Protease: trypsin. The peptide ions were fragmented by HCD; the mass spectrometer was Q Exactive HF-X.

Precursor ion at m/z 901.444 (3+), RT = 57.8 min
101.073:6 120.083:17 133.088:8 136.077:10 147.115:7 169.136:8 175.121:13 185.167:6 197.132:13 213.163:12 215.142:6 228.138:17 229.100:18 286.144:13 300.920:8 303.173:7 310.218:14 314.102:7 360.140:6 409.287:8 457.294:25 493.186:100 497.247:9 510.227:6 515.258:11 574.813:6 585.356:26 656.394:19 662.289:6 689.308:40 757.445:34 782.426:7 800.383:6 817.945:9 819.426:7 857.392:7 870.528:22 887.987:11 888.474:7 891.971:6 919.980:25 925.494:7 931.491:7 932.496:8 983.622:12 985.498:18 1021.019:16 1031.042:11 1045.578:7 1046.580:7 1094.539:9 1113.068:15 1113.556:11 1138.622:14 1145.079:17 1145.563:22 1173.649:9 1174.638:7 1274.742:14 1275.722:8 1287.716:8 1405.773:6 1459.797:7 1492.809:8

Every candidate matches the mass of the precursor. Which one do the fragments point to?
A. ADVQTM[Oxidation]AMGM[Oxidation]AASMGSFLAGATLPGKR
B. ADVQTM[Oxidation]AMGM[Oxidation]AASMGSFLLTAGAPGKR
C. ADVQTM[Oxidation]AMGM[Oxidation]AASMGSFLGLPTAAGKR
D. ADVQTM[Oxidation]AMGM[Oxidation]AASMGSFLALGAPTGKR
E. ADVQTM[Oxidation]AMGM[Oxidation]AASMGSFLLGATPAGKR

Answer: B

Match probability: 0.95
Peaks accounted for:
175.12,y(1)
457.29,y(4)
585.36,y(6)
656.39,y(7)
757.45,y(8)
870.53,y(9)
983.62,y(10)
1274.74,y(13)
1405.77,y(14)
1492.81,y(15)
782.43,y(16)^2+
817.95,y(17)^2+
919.98,y(19)^2+
985.50,y(20)^2+
1021.02,y(21)^2+
1094.54,y(22)^2+
286.14,b(3)
515.26,b(5)
662.29,b(6)
497.25,b(5)-H2O
857.39,b(9)-CH4SO
101.07,imm(Q)
120.08,imm(F)